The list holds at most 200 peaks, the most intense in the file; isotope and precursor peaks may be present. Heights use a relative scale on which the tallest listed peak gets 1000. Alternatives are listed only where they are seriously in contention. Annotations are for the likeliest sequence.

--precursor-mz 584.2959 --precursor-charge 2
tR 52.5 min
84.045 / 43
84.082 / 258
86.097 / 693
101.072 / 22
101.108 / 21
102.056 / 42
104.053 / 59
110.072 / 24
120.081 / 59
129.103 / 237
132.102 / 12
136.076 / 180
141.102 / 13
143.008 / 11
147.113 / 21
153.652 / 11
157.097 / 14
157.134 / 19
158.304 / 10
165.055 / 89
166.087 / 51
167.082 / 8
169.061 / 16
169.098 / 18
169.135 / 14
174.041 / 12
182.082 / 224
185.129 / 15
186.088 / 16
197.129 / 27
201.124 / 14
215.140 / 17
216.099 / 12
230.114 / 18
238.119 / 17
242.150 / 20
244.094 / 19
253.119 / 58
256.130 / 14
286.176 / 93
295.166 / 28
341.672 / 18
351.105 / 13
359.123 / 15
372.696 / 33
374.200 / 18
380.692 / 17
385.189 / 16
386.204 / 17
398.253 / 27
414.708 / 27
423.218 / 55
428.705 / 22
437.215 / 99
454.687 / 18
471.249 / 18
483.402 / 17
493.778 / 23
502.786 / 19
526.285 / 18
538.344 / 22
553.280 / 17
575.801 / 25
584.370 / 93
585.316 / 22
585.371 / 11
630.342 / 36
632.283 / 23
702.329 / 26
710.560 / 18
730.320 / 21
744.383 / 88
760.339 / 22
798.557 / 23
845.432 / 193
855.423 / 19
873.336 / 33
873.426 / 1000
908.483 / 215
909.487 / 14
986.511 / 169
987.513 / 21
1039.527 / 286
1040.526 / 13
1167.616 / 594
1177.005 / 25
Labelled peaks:
* 182.08 = y1
* 295.17 = y2
* 242.15 = b2
* 398.25 = b3
* 630.34 = b5
* 744.38 = b6
* 372.70 = b6 2+
* 873.43 = b7
* 437.22 = b7 2+
* 986.51 = b8
* 855.42 = b7-H2O
* 428.71 = b7-NH3 2+
* 845.43 = a7
* 216.10 = internal NE-CO
* 244.09 = internal NE
* 84.05 = imm(E-H2O)
* 86.10 = imm(L/I)
* 101.07 = imm(Q)
* 102.06 = imm(E)
* 104.05 = imm(M)
* 136.08 = imm(Y)
* 987.51 = b8 M+1
Candidate: LQRTMNEIY
Match probability: 99%
Close rivals: none close
PTMs: none; Elemental formula: C50H82N14O16S; Calculated monoisotopic mass: 1166.5754 Da; Share of listed intensity explained: 50%; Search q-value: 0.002; Species: Homo sapiens

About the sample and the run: This one is from Homo sapiens. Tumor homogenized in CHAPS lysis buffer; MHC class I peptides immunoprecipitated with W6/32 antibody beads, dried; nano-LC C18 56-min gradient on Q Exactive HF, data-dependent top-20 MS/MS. Conditions of this sample: material: ovarian tumor tissue; clinical group: high-grade serous ovarian carcinoma; extract: MHC class I immunoprecipitated peptides (W6/32). The spectra come from peptides that were not subjected to protease digestion. For these measurements the instrument was Q Exactive HF.